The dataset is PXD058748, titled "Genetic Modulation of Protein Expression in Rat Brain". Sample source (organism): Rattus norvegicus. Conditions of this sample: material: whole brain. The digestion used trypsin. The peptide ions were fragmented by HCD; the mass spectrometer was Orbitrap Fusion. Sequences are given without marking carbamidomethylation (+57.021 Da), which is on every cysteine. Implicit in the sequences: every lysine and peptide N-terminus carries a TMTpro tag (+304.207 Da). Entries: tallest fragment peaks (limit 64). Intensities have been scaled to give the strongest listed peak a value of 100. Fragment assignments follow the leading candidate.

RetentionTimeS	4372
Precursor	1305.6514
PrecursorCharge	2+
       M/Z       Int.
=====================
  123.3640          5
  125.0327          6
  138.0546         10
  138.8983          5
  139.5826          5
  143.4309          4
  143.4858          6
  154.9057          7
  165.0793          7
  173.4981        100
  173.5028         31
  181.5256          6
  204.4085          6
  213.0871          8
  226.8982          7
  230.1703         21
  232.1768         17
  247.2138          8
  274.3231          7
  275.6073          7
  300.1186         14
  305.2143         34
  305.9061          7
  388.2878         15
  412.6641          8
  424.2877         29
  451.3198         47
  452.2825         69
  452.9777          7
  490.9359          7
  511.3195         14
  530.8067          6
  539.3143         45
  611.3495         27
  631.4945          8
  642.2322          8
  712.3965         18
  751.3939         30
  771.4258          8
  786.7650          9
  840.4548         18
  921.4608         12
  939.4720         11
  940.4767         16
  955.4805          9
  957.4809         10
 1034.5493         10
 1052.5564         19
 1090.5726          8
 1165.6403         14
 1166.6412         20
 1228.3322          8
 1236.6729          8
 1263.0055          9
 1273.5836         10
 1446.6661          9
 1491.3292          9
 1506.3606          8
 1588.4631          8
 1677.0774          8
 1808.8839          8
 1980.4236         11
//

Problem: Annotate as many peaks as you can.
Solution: 451.3198 y1 +K | 611.3495 y2 +C | 712.3965 y3 +T | 840.4548 y4 +Q | 955.4805 y5 +D | 1273.5836 y8 +CSA | 452.2825 b1 +F | 539.3143 b2 +S | 751.3939 b4 +PD | 939.4720 b6 +ST | 1052.5564 b7 +L | 1165.6403 b8 +L | 1236.6729 b9 +A | 921.4608 b6-H2O | 1034.5493 b7-H2O | 424.2877 a1 | 511.3195 a2 | 213.0871 internal PD | 300.1186 internal SPD | 305.2143 tag ion

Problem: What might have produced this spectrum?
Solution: FSPDSTLLATCSADQTCK (0.99)

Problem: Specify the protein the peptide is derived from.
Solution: Target of rapamycin complex subunit LST8 (Mlst8, Q9Z2K5), residues 228 to 245; the same sequence is also encoded elsewhere (other genes: 1).

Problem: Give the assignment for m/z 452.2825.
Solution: m/z 452.2825 represents b1, namely the first residue (F), charge 1+.

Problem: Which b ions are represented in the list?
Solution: b1, b2, b4, b6, b7, b8 and b9.